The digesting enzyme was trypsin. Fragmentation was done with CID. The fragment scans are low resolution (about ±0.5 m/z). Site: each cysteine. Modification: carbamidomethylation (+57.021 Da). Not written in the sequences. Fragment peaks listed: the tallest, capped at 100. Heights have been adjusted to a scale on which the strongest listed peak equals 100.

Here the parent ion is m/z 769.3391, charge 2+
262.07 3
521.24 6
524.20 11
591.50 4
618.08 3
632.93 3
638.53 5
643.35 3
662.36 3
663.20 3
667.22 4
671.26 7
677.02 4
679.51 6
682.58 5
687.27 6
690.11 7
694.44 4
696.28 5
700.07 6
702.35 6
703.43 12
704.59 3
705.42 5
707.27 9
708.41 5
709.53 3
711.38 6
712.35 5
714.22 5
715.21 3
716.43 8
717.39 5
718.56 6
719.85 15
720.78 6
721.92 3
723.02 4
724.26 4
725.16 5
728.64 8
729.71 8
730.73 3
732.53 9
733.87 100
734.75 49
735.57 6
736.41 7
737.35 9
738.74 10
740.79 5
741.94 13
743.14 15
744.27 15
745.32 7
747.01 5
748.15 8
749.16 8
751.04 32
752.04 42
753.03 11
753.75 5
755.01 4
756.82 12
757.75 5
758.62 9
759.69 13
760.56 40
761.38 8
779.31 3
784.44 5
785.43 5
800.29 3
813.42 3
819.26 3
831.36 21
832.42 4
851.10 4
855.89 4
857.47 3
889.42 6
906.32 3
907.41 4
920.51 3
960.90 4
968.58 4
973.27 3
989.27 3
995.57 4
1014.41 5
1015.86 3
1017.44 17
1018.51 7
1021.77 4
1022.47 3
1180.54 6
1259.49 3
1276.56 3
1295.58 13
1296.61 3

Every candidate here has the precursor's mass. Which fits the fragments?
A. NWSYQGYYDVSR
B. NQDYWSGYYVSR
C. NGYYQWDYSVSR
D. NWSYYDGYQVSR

B. Series b and y, matched ions: 5 for A, 14 for B, 4 for C and 5 for D.

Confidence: almost certain
Interpreted peaks: 262.07: y2, 524.20: y4, 687.27: y5, 831.36: y7, 1017.44: y8, 1180.54: y9, 1295.58: y10, 521.24: b4, 707.27: b5, 1014.41: b8, 1276.56: b10, 813.42: y7-H2O, 703.43: y11-H2O²⁺, 1259.49: b10-NH3, 760.56: prec-H2O²⁺, 708.41: b5 isotope, 832.42: y7 isotope, 1018.51: y8 isotope, 1296.61: y10 isotope